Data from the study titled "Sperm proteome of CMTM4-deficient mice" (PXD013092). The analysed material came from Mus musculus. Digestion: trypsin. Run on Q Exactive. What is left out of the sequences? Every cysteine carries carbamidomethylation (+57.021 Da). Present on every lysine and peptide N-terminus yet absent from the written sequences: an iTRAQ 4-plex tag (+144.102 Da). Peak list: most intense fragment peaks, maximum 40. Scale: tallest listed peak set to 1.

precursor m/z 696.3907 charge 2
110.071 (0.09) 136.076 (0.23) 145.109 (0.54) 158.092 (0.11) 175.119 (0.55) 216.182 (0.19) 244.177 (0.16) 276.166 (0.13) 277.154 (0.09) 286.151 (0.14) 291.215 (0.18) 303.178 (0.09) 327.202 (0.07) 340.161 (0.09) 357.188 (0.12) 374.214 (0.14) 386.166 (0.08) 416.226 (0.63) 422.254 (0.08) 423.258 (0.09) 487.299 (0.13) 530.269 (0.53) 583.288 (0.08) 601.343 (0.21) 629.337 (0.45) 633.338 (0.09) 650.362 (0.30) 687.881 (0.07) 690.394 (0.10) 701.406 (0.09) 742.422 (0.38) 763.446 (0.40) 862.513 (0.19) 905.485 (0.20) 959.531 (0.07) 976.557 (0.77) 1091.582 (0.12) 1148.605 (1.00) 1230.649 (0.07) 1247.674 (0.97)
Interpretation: VGDNVLYLAQR
How sure: 0.99
Modifications: only the fixed ones
Formula: C59[13C]3H102N17[15N]O18
Bond coverage: 10 of 10
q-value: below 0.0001
Source protein: Ferredoxin-2, mitochondrial (Fdx2, Q9CPW2)
Location: 77-87
Species: Mus musculus
Neutral mass: 1390.767 Da
Matched peaks: 1148.605 = y10, 976.557 = y8, 416.226 = b3, 175.119 = y1, 145.109 = tag ion, 530.269 = b4, 629.337 = b5, 763.446 = y6, 742.422 = b6, 650.362 = y5, 136.076 = imm. Y, 601.343 = a5, 905.485 = b7, 216.182 = a1, 862.513 = y7, 244.177 = b1, 374.214 = y3, 286.151 = y2-17, 487.299 = y4, 357.188 = y3-17, 1091.582 = y9, 158.092 = y1-17, 277.154 = int. LY, 303.178 = y2, 633.338 = y5-17, 386.166 = int. GDNV, 959.531 = y8-17, 687.881 = p-17(2+), 327.202 = int. NVL